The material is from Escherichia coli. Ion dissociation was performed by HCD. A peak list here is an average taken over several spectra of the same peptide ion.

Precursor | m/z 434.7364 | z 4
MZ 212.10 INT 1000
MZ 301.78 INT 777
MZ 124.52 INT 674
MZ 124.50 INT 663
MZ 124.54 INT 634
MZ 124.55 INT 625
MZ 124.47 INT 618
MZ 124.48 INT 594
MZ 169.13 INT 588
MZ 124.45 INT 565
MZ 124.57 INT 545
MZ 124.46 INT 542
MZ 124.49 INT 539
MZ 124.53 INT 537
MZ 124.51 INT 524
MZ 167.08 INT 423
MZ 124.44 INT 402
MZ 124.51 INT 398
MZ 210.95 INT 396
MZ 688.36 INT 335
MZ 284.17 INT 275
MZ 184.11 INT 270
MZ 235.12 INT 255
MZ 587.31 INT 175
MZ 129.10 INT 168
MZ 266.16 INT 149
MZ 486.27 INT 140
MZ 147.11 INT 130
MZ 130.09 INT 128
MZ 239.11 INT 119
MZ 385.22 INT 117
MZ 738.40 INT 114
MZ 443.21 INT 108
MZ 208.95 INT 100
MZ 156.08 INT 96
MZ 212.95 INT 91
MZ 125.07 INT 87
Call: PNPVPHAHVVTTTTHK
Conf.: 90%
Modified residues: none; Protein: Serine hydroxymethyltransferase (glyA, P0A825); Order not shown by the fragments: P1-N2, P3-V10
Fragment ions:
m/z 129.10: y1-H2O
m/z 130.09: y1-NH3
m/z 147.11: y1
m/z 184.11: a2
m/z 212.10: b2
m/z 266.16: y2-H2O
m/z 284.17: y2
m/z 385.22: y3
m/z 443.21: int. PHAH
m/z 486.27: y4
m/z 587.31: y5
m/z 688.36: y6